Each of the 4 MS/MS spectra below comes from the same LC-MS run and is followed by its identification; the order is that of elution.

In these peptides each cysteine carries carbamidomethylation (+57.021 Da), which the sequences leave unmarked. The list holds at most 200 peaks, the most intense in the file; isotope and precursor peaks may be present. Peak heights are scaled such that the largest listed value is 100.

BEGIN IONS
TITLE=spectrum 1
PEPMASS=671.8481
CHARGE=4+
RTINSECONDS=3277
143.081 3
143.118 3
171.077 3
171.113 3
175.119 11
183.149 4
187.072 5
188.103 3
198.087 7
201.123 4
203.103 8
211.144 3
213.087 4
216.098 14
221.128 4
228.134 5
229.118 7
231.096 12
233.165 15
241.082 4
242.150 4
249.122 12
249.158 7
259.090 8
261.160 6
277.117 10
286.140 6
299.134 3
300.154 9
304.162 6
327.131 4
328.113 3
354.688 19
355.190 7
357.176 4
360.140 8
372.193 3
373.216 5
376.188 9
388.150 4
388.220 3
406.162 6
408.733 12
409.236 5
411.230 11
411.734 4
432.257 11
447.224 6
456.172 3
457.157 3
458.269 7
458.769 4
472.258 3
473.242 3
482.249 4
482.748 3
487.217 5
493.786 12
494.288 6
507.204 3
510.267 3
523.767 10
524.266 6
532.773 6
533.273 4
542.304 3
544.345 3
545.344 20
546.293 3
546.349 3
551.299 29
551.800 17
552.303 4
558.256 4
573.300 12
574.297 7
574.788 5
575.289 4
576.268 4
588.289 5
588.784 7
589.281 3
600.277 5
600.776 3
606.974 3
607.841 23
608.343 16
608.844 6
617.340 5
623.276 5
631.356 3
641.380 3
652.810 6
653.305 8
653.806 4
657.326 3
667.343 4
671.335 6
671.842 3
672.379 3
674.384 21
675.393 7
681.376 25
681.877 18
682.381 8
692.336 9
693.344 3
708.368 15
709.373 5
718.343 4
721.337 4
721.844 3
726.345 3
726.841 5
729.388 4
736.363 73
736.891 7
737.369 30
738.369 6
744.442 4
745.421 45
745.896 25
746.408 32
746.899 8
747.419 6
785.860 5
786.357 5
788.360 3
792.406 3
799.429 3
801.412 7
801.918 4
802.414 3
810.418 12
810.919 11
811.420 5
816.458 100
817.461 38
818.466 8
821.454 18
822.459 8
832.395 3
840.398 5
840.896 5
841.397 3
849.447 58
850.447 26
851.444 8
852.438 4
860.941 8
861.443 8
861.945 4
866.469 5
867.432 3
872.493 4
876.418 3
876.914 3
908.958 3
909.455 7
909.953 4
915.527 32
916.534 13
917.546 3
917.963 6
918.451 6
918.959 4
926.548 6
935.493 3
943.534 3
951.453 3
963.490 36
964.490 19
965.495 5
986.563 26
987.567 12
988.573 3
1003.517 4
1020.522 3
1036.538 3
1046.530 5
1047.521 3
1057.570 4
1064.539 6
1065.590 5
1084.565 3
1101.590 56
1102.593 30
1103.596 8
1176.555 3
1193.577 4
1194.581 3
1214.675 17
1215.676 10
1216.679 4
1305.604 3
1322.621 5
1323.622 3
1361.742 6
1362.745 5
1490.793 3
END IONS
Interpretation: LSRDTYLNTEEFIDAVAAELKER at M+1
Confidence: 99%
Calculated monoisotopic mass: 2682.3501 Da
Backbone bonds with an ion: 19 of 22
Stretches of unproven order: L1-S2, R3-T5
Matched peaks: [(816.458, "y7"), (736.363, "b6"), (849.447, "b7"), (1101.590, "y10"), (745.421, "y6"), (817.461, "y7 M+1"), (963.490, "b8"), (915.527, "y8"), (737.369, "b6 M+1"), (1102.593, "y10 M+1"), (551.299, "y10++"), (986.563, "y9"), (850.447, "b7 M+1"), (745.896, "y13++"), (681.376, "y12++"), (607.841, "y11++"), (674.384, "y5"), (545.344, "y4"), (964.490, "b8 M+1"), (681.877, "y12++ M+1"), (821.454, "a7"), (551.800, "y10++ M+1"), (1214.675, "y11"), (608.343, "y11++ M+1"), (708.368, "a6"), (233.165, "int(FI-CO)"), (216.098, "int(NT)"), (916.534, "y8 M+1"), (573.300, "b5"), (408.733, "y7++"), (987.567, "y9 M+1"), (810.418, "y14++"), (231.096, "int(TE)"), (249.122, "int(EF-CO)"), (493.786, "y9++"), (432.257, "y3"), (810.919, "y14++ M+1"), (175.119, "y1"), (277.117, "int(EF)"), (1215.676, "y11 M+1"), (523.767, "b9-H2O++"), (300.154, "int(IDA)"), (376.188, "int(FID)"), (1103.596, "y10 M+2"), (860.941, "y15++"), (203.103, "int(TE-CO)"), (818.466, "y7 M+2"), (861.443, "y15++ M+1"), (682.381, "y12++ M+2"), (851.444, "b7 M+2"), (822.459, "a7 M+1"), (360.140, "int(TEE)"), (653.305, "b11-NH3++"), (588.784, "b10-NH3++"), (458.269, "y8++"), (909.455, "y16-NH3++"), (229.118, "int(ID)"), (198.087, "int(NT-H2O)"), (736.891, "y13-H2O++"), (801.412, "y14-H2O++"), (675.393, "y5 M+1"), (524.266, "b9-H2O++ M+1"), (1361.742, "y12"), (532.773, "b9++"), (494.288, "y9++ M+1"), (304.162, "y2"), (286.140, "int(DAV)"), (652.810, "b11-H2O++"), (447.224, "int(FIDA)"), (738.369, "b6 M+2"), (1064.539, "b9"), (406.162, "int(EEF)"), (608.844, "y11++ M+2"), (261.160, "int(FI)"), (917.963, "y16++"), (811.420, "y14++ M+2"), (1362.745, "y12 M+1"), (965.495, "b8 M+2"), (840.398, "b14-H2O++"), (588.289, "b10-H2O++"), (187.072, "int(DA)"), (709.373, "a6 M+1"), (840.896, "b14-H2O++ M+1"), (228.134, "int(LN)"), (726.841, "b12-NH3++"), (1322.621, "b11"), (1046.530, "b9-H2O"), (409.236, "y7++ M+1"), (373.216, "y6++"), (213.087, "int(TE-H2O)"), (653.806, "b11-NH3++ M+1"), (1193.577, "b10"), (909.953, "y16-NH3++ M+1"), (201.123, "b2"), (667.343, "precursor-NH3++++"), (552.303, "y10++ M+2"), (482.249, "b8++"), (801.918, "y14-H2O++ M+1"), (1216.679, "y11 M+2"), (533.273, "b9++ M+1"), (242.150, "int(AVA)"), (357.176, "int(DAVA)"), (861.945, "y15++ M+2"), (458.769, "y8++ M+1"), (388.150, "int(EEF-H2O)"), (841.397, "b14-H2O++ M+2"), (589.281, "b10-NH3++ M+1"), (726.345, "b12-H2O++"), (188.103, "int(NT-CO)"), (988.573, "y9 M+2"), (473.242, "b8-H2O++"), (1305.604, "b11-NH3"), (876.418, "b15-NH3++"), (908.958, "y16-H2O++"), (171.113, "int(AV)"), (1036.538, "a9"), (876.914, "b15-NH3++ M+1"), (143.118, "int(AV-CO)"), (546.349, "y4 M+1"), (1176.555, "b10-NH3"), (1490.793, "y13"), (1323.622, "b11 M+1"), (1084.565, "y10-NH3"), (1194.581, "b10 M+1"), (482.748, "b8++ M+1"), (799.429, "y7-NH3"), (143.081, "int(AA)"), (802.414, "y14-H2O++ M+2"), (935.493, "a8")]

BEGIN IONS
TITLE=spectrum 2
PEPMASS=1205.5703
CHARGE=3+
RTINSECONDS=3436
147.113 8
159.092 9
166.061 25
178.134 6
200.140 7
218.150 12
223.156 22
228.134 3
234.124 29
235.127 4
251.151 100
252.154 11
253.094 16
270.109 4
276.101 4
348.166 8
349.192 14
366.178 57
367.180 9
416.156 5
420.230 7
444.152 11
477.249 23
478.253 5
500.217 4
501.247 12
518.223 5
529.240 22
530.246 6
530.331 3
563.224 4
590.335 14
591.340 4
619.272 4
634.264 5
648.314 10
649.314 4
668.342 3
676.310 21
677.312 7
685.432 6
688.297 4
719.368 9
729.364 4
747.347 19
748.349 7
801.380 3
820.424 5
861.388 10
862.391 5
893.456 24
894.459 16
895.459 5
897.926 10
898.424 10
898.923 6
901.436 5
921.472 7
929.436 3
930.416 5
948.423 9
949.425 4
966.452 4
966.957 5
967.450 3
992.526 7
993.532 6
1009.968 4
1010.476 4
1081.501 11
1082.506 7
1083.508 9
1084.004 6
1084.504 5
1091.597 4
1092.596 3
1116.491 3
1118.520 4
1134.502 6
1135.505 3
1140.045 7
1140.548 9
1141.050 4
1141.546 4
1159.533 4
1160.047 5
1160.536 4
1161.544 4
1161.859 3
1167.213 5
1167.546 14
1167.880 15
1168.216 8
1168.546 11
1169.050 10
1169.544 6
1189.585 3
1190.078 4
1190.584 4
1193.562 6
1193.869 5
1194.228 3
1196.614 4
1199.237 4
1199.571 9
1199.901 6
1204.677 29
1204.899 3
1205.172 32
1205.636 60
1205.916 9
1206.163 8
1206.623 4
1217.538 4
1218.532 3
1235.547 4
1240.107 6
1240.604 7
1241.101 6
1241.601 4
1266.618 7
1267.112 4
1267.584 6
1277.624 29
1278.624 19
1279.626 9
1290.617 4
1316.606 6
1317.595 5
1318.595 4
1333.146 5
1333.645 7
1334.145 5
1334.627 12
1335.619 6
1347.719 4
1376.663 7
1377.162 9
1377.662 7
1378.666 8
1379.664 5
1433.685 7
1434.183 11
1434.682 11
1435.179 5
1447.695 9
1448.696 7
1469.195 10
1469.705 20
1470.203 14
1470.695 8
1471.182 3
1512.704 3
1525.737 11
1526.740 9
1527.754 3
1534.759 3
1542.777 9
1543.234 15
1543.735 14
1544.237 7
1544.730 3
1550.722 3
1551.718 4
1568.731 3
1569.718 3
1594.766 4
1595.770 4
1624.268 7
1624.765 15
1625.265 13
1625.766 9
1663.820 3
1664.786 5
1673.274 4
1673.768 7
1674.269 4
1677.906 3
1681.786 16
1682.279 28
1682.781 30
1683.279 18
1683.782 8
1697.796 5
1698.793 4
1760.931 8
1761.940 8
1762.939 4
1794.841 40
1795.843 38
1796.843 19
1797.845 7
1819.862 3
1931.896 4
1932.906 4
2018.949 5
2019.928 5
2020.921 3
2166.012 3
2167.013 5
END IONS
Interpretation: LHDYFANSWTVLFSHPGDFTPVCTTELGAMAK at M+2
Confidence: 99%
Calculated monoisotopic mass: 3611.6854 Da
Backbone bonds with an ion: 29 of 31
Stretches of unproven order: G17-D18, P21-V22
Matched peaks: [(251.151, "b2"), (366.178, "b3"), (1794.841, "y17"), (1795.843, "y17 M+1"), (1682.781, "b14 M+1"), (1277.624, "y12"), (477.249, "y5"), (529.240, "b4"), (223.156, "a2"), (676.310, "b5"), (1469.705, "y27++ M+1"), (1796.843, "y17 M+2"), (1278.624, "y12 M+1"), (747.347, "b6"), (253.094, "int(HD)"), (1681.786, "b14"), (1624.765, "y29++ M+1"), (1167.880, "y31+++ M+2"), (590.335, "y6"), (1470.203, "y27++ M+2"), (1167.546, "y31+++ M+1"), (349.192, "y3"), (1625.265, "y29++ M+2"), (1334.627, "b11"), (218.150, "y2"), (501.247, "a4"), (1434.183, "y26++ M+1"), (252.154, "b2 M+1"), (1434.682, "y26++ M+2"), (1525.737, "y14"), (1081.501, "y10"), (897.926, "y17++"), (861.388, "b7"), (1469.195, "y27++"), (898.424, "y17++ M+1"), (648.314, "a5"), (719.368, "y7"), (367.180, "b3 M+1"), (1140.548, "y21++ M+1"), (948.423, "b8"), (1083.508, "y20++"), (1447.695, "b12"), (1625.766, "y29++ M+3"), (1199.571, "precursor-NH3+++ M+1"), (1279.626, "y12 M+2"), (1377.162, "y25++ M+1"), (159.092, "imm. W"), (1526.740, "y14 M+1"), (1683.782, "b14 M+2"), (1168.216, "y31+++ M+3"), (147.113, "y1"), (1378.666, "y13"), (1470.695, "y27++ M+3"), (348.166, "b3-H2O"), (677.312, "b5 M+1"), (1240.604, "y23++ M+1"), (1448.696, "b12 M+1"), (1266.618, "b22++"), (1433.685, "y26++"), (1797.845, "y17 M+3"), (1376.663, "y25++"), (200.140, "y2-H2O"), (420.230, "y4"), (748.349, "b6 M+1"), (1673.768, "y30-NH3++ M+1"), (1333.645, "y24++ M+1"), (1082.506, "y10 M+1"), (1624.268, "y29++"), (1377.662, "y25++ M+2"), (921.472, "y9"), (1140.045, "y21++"), (1199.901, "precursor-NH3+++ M+2"), (530.246, "b4 M+1"), (898.923, "y17++ M+2"), (1335.619, "b11 M+1"), (1241.101, "y23++ M+2"), (1134.502, "b9"), (1316.606, "b11-H2O"), (1084.004, "y20++ M+1"), (1240.107, "y23++"), (1334.145, "y24++ M+2"), (1435.179, "y26++ M+3"), (416.156, "int(HDY)"), (820.424, "y8"), (966.957, "y18++ M+1"), (1333.146, "y24++"), (1167.213, "y31+++"), (862.391, "b7 M+1"), (1084.504, "y20++ M+2"), (1664.786, "b14-NH3"), (930.416, "b8-H2O"), (1379.664, "y13 M+1"), (518.223, "int(PGDFT)"), (1697.796, "y16"), (2167.013, "y20 M+1"), (2018.949, "y19"), (478.253, "y5 M+1"), (1698.793, "y16 M+1"), (966.452, "y18++"), (1010.476, "y19++ M+1"), (563.224, "int(HDYF)"), (1674.269, "y30-NH3++ M+2"), (1141.050, "y21++ M+2"), (1594.766, "b13"), (1217.538, "b10-H2O"), (1267.112, "b22++ M+1"), (1235.547, "b10"), (1673.274, "y30-NH3++"), (1931.896, "y18"), (1190.584, "y22++ M+2"), (949.425, "b8 M+1"), (1009.968, "y19++"), (649.314, "a5 M+1"), (1190.078, "y22++ M+1"), (688.297, "int(PVCTTE)"), (1159.533, "b20-H2O++"), (591.340, "y6 M+1"), (1932.906, "y18 M+1"), (1595.770, "b13 M+1"), (1241.601, "y23++ M+3"), (1199.237, "precursor-NH3+++"), (1141.546, "y21++ M+3"), (270.109, "int(PGD)"), (1135.505, "b9 M+1"), (1116.491, "b9-H2O"), (1189.585, "y22++"), (2166.012, "y20"), (1204.899, "precursor+++"), (1527.754, "y14 M+2"), (1568.731, "b27++"), (967.450, "y18++ M+2"), (1218.532, "b10-H2O M+1")]

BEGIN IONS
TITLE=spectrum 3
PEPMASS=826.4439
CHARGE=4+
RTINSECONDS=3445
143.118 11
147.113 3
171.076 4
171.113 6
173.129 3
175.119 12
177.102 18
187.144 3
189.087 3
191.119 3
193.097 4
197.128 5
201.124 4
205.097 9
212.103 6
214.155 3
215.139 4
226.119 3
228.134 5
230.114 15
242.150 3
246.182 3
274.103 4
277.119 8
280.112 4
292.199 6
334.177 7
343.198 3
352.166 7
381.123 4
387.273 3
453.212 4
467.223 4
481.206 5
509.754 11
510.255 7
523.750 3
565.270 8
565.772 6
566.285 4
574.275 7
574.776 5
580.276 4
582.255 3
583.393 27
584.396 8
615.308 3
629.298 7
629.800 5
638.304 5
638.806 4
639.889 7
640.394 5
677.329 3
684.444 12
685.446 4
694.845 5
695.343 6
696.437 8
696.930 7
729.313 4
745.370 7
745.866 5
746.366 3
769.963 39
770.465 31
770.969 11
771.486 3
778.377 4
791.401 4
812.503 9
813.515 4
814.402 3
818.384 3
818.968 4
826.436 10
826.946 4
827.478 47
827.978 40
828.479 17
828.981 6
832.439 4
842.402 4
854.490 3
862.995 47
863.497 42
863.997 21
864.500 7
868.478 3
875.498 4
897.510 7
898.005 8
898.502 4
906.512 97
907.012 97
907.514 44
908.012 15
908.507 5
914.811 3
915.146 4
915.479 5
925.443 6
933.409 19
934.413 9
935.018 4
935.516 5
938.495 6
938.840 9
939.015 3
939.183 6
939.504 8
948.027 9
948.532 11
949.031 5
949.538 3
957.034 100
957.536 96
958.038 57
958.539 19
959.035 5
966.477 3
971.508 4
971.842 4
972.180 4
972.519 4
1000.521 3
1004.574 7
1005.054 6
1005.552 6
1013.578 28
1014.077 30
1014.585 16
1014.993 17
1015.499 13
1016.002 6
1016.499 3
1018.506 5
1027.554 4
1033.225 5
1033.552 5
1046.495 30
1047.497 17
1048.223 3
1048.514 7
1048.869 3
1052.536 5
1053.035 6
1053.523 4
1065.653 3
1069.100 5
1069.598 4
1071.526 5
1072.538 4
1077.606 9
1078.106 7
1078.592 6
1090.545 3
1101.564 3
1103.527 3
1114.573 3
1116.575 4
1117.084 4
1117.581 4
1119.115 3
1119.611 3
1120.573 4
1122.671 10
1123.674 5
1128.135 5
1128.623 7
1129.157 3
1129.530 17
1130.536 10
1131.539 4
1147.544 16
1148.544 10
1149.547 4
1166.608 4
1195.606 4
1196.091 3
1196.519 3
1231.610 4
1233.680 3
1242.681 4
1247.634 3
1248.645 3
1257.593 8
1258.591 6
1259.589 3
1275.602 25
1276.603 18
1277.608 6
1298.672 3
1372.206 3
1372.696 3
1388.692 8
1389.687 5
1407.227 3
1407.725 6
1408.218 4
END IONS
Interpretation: GFFEVTHDITQLTSADFLRGPGVQTPVIVR at M+2
Confidence: 99%
Calculated monoisotopic mass: 3299.7303 Da
Backbone bonds with an ion: 22 of 29
Stretches of unproven order: G1-F2, T6-H7, A15-D16, F17-L18, P21-G22, P26-V27, I28-V29
Matched peaks: [(957.034, "y18++"), (906.512, "y17++"), (907.012, "y17++ M+1"), (957.536, "y18++ M+1"), (958.038, "y18++ M+2"), (862.995, "y16++"), (907.514, "y17++ M+2"), (863.497, "y16++ M+1"), (769.963, "y14++"), (770.465, "y14++ M+1"), (1014.077, "y19++ M+1"), (1046.495, "b9"), (1013.578, "y19++"), (583.393, "y5"), (1275.602, "b11"), (863.997, "y16++ M+2"), (933.409, "b8"), (958.539, "y18++ M+3"), (177.102, "a2"), (1276.603, "b11 M+1"), (1047.497, "b9 M+1"), (1129.530, "b10-H2O"), (1014.585, "y19++ M+2"), (1147.544, "b10"), (908.012, "y17++ M+3"), (230.114, "int(TQ)"), (175.119, "y1"), (684.444, "y6"), (770.969, "y14++ M+2"), (948.532, "y18-H2O++ M+1"), (1148.544, "b10 M+1"), (1122.671, "y11"), (1130.536, "b10-H2O M+1"), (812.503, "y7"), (934.413, "b8 M+1"), (205.097, "b2"), (948.027, "y18-H2O++"), (1077.606, "y20++"), (584.396, "y5 M+1"), (898.005, "y17-H2O++ M+1"), (1257.593, "b11-H2O"), (277.119, "int(FE)"), (1388.692, "b12"), (565.270, "b10-H2O++"), (574.275, "b10++"), (864.500, "y16++ M+3"), (1078.106, "y20++ M+1"), (897.510, "y17-H2O++"), (745.370, "b13++"), (1004.574, "y19-H2O++"), (352.166, "b3"), (639.889, "y12++"), (629.298, "b11-H2O++"), (1277.608, "b11 M+2"), (1258.591, "b11-H2O M+1"), (292.199, "y5++"), (695.343, "b12++ M+1"), (212.103, "int(GPG)"), (565.772, "b10-H2O++ M+1"), (1005.552, "y19-NH3++ M+1"), (1005.054, "y19-NH3++"), (1389.687, "b12 M+1"), (1123.674, "y11 M+1"), (949.031, "y18-H2O++ M+2"), (1128.135, "y21++"), (197.128, "int(PV)"), (638.304, "b11++"), (228.134, "int(VQ)"), (694.845, "b12++"), (481.206, "b4"), (629.800, "b11-H2O++ M+1"), (745.866, "b13++ M+1"), (640.394, "y12++ M+1"), (1069.100, "y20-NH3++"), (574.776, "b10++ M+1"), (1018.506, "a9"), (685.446, "y6 M+1"), (1131.539, "b10-H2O M+2"), (638.806, "b11++ M+1"), (898.502, "y17-H2O++ M+2"), (171.076, "int(TS-H2O)"), (215.139, "int(IT)"), (453.212, "a4"), (467.223, "int(EVTH)"), (201.124, "int(VT)"), (1069.598, "y20-NH3++ M+1"), (818.968, "y15-NH3++"), (580.276, "b5"), (1195.606, "b22++"), (274.103, "int(SAD)"), (1149.547, "b10 M+2"), (854.490, "y16-NH3++"), (387.273, "y3"), (1119.611, "y21-H2O++ M+1"), (1065.653, "y10"), (818.384, "b7"), (242.150, "int(QL)"), (173.129, "int(VT-CO)"), (1233.680, "y23-NH3++"), (189.087, "int(TS)"), (949.538, "y18-H2O++ M+3"), (343.198, "int(ITQ)"), (746.366, "b13++ M+2"), (1259.589, "b11-H2O M+2"), (523.750, "b9++"), (214.155, "int(QL-CO)"), (187.144, "int(IT-CO)"), (1119.115, "y21-H2O++")]

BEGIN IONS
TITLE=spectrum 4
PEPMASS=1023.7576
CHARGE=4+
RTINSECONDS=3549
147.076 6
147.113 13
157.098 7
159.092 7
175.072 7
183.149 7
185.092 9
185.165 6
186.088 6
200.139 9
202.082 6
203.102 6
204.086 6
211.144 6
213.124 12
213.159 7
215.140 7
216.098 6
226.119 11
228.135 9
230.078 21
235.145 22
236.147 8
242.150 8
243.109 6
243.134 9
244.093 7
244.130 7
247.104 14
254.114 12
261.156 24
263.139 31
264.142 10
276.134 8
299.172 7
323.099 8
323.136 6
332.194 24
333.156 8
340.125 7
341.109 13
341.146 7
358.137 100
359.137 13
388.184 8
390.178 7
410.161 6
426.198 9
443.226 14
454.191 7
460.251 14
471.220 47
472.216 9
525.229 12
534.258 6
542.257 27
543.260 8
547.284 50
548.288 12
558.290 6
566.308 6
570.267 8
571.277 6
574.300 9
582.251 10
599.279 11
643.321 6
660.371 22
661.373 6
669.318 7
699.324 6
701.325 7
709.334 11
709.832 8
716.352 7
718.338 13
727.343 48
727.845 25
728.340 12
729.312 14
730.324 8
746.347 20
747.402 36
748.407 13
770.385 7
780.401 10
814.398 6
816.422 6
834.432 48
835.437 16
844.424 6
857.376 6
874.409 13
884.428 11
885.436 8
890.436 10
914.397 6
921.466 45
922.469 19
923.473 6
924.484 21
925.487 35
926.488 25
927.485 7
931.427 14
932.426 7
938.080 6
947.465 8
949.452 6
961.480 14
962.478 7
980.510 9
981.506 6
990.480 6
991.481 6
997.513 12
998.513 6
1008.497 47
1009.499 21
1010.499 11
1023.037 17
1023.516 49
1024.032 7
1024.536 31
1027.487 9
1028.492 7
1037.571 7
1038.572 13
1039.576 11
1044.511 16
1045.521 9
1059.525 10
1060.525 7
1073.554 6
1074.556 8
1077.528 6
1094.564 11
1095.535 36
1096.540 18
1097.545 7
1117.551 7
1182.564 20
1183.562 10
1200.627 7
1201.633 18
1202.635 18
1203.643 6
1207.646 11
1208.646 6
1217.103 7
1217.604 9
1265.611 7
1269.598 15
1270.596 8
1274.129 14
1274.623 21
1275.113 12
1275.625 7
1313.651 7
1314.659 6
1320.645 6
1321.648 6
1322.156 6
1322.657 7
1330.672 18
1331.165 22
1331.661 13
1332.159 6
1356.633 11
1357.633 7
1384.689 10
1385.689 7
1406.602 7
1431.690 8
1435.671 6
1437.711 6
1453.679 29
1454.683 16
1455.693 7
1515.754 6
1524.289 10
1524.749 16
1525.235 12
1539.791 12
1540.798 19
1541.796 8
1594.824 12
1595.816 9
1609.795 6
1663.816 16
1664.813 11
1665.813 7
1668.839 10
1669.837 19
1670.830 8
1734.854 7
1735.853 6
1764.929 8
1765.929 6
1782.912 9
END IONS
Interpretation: DNQIAGFQGISSNVLNSIDVHFAPLPSSSSSSSSLSQANK at M+1
Confidence: 85%
Other candidates: DNQIAGFQGISSN[+0.9840]VLNSIDVHFAPLPSSSSSSSSLSQANK - 10%
Calculated monoisotopic mass: 4089.9879 Da
Backbone bonds with an ion: 30 of 39
Stretches of unproven order: D1-N2, S11-V14, S17-D19, V20-F22, P24-L25
Matched peaks, assuming the first: [(358.137, "b3"), (547.284, "y5"), (727.343, "y15++"), (834.432, "y8"), (471.220, "b4"), (1008.497, "y10"), (921.466, "y9"), (1095.535, "y11"), (747.402, "y7"), (1453.679, "y15"), (542.257, "b5"), (727.845, "y15++ M+1"), (332.194, "y3"), (261.156, "y2"), (660.371, "y6"), (1331.165, "y26++ M+1"), (1274.623, "y25++ M+1"), (1009.499, "y10 M+1"), (230.078, "b2"), (1182.564, "y12"), (746.347, "b7"), (922.469, "y9 M+1"), (1096.540, "y11 M+1"), (1330.672, "y26++"), (835.437, "y8 M+1"), (1663.816, "y17"), (1454.683, "y15 M+1"), (1044.511, "b10"), (1269.598, "y13"), (931.427, "b9"), (460.251, "y4"), (443.226, "y4-NH3"), (1274.129, "y25++"), (1331.661, "y26++ M+2"), (341.109, "b3-NH3"), (874.409, "b8"), (147.113, "y1"), (359.137, "b3 M+1"), (718.338, "y15-H2O++"), (748.407, "y7 M+1"), (525.229, "b5-NH3"), (548.288, "y5 M+1"), (728.340, "y15++ M+2"), (1664.813, "y17 M+1"), (1010.499, "y10 M+2"), (1356.633, "y14"), (599.279, "b6"), (1183.562, "y12 M+1"), (1059.525, "y21++"), (582.251, "b6-NH3"), (185.092, "int(PS)"), (1045.521, "b10 M+1"), (228.135, "int(LN)"), (200.139, "int(LN-CO)"), (1217.604, "y24++ M+1"), (1027.487, "b10-NH3"), (1431.690, "b14"), (1270.596, "y13 M+1"), (543.260, "b5 M+1"), (276.134, "int(FQ)"), (333.156, "int(GFQ)"), (242.150, "int(QI)"), (388.184, "int(SSNV)"), (390.178, "int(GFQG)"), (454.191, "b4-NH3"), (1097.545, "y11 M+2"), (1734.854, "y18"), (299.172, "int(QGI)"), (183.149, "int(PL-CO)"), (932.426, "b9 M+1"), (1455.693, "y15 M+2"), (157.098, "int(PS-CO)"), (1265.611, "y25-NH3++"), (244.130, "y2-NH3"), (1028.492, "b10-NH3 M+1"), (340.125, "b3-H2O"), (1357.633, "y14 M+1"), (213.159, "int(VL)"), (1217.103, "y24++"), (175.072, "int(SS)"), (1665.813, "y17 M+2"), (216.098, "int(SQ)"), (185.165, "int(VL-CO)"), (202.082, "a2"), (661.373, "y6 M+1"), (923.473, "y9 M+2"), (1077.528, "y11-H2O"), (1435.671, "y15-H2O"), (186.088, "int(QG)"), (243.109, "int(NQ)"), (990.480, "y10-H2O"), (211.144, "int(PL)"), (1735.853, "y18 M+1"), (857.376, "b8-NH3"), (914.397, "b9-NH3"), (816.422, "y8-H2O"), (1332.159, "y26++ M+3"), (147.076, "int(SS-CO)"), (991.481, "y10-H2O M+1"), (1515.754, "y30-NH3++")]

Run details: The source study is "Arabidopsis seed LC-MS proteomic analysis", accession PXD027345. Organism: Arabidopsis thaliana. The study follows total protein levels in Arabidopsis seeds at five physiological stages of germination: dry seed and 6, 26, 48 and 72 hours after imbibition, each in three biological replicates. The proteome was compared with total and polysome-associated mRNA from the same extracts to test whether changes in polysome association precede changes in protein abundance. Freeze-dried seeds extracted in Tris/sucrose/KCl/MgCl2 buffer with cycloheximide and chloramphenicol; chloroform/methanol precipitation; tryptic digest; Oasis HLB SPE cleanup; nanoAcquity 2-D UPLC coupled to Q Exactive HF. The sample: strain: Columbia-0; material: germinating seeds; genotype: wild type; extract: total protein, chloroform/methanol precipitation, tryptic digest. Digestion protease: trypsin. Recorded with HCD fragmentation (instrument: Q Exactive HF).